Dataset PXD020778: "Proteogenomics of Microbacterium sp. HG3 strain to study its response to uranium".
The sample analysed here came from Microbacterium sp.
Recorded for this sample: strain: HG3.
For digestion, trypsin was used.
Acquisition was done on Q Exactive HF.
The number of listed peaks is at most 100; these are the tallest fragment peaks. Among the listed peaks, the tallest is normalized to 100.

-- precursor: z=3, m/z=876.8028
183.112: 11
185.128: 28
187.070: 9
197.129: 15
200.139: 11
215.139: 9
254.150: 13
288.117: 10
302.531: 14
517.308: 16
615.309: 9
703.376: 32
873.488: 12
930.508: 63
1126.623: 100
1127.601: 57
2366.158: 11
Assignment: ALEATFVELGITGEAPVGGLGETAVAR [60%]; something else [40%]
Neutral mass: 2627.387 Da
Fragment matches:
185.13,b2
187.07,internal GE
197.13,internal PV
215.14,internal IT
254.15,internal PVG
288.12,internal TGE
517.31,y5
615.31,b6-H2O
703.38,y7
873.49,y9
930.51,y10
1126.62,y12